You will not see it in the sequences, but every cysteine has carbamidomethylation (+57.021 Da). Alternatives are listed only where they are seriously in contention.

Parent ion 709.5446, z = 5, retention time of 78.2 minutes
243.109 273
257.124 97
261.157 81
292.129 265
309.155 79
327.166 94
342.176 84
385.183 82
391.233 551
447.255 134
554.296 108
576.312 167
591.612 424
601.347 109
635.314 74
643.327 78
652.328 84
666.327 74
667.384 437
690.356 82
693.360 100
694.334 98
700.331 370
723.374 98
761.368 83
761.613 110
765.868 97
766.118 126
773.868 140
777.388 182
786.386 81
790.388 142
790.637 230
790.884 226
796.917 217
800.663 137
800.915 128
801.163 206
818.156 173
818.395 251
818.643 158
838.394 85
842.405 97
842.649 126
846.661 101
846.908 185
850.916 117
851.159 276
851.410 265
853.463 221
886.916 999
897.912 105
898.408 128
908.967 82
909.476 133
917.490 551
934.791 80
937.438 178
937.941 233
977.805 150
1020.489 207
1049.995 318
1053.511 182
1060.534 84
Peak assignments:
- b3+, 257.124
- y2+, 261.157
- internal-PQT-H2O, 309.155
- internal-PQT, 327.166
- internal-NQV, 342.176
- b4+, 385.183
- y5+, 576.312
- y15+++, 591.612
- b12++, 666.327
- y18+++, 700.331
- y13++, 773.868
- y14++, 838.394
- y15++, 886.916
- y16++, 937.438
- y16++ iso1, 937.941
- y26+++, 1020.489
- y18++, 1049.995
- y27+++, 1053.511
Best match: AANQVEETLHTHLPQTPETNFRDSSYPFANK isolated at M+1
Match confidence: good, 90%
Not ruled out: none close
Modifications: none; Elemental formula: C155H232N44O52; Calculated monoisotopic mass: 3541.6862 Da; Bonds covered: 11 of 30; From protein: Zinc finger MYM-type protein 4 (ZMYM4, Q5VZL5); Protein positions: 202-232; Species: Homo sapiens

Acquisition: In terms of species, the sample is from Homo sapiens. Sample conditions: strain: U2OS; treatment: hydroxyurea; time: 2 h; extract: His10-SUMO-2 conjugate purification (denaturing). Peptides were generated by digestion with trypsin. MS/MS fragmentation: HCD.